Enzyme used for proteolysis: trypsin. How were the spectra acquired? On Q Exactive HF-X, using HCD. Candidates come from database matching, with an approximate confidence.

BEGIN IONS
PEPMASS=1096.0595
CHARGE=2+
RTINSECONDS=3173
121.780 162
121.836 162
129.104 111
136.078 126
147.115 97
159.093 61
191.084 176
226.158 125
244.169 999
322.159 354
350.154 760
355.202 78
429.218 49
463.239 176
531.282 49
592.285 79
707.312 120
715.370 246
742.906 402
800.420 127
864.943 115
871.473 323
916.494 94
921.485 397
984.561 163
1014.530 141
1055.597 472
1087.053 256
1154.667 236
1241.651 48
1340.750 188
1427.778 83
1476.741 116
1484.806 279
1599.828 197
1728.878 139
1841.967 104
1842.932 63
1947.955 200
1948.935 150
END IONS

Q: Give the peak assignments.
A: 129.104 = y(1)-H2O, 136.078 = Imm-Y, 147.115 = y(1), 159.093 = Imm-W, 226.158 = y(2)-H2O, 244.169 = y(2), 322.159 = a(2), 350.154 = b(2), 355.202 = y(3)-H2O, 429.218 = internal WLE, 463.239 = b(3), 531.282 = y(5), 592.285 = b(4), 707.312 = b(5), 715.370 = y(7), 742.906 = y(14)^2, 800.420 = y(15)^2, 864.943 = y(16)^2, 871.473 = y(8), 921.485 = y(17)^2, 984.561 = y(9), 1014.530 = y(18)^2, 1055.597 = y(10), 1087.053 = precursor-H2O^2, 1154.667 = y(11), 1340.750 = y(12), 1427.778 = y(13), 1476.741 = b(12), 1484.806 = y(14), 1599.828 = y(15), 1728.878 = y(16), 1841.967 = y(17), 1947.955 = b(17)

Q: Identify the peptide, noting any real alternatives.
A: YWLEDGSWVAIRPSGTEPK, 99%

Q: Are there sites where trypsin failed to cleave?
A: No.

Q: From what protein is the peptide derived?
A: Phosphoglucomutase (KII88_03315, A0AB35FYM2, Leuconostoc gelidum), residues 517 to 535; number of other genes with the same peptide: 3.

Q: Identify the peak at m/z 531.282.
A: m/z 531.282 is assigned as y(5), that is, the last 5 residues (GTEPK), charge 1+.

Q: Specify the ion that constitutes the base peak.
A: m/z 244.169 represents y(2), namely the last 2 residues (PK), charge 1+.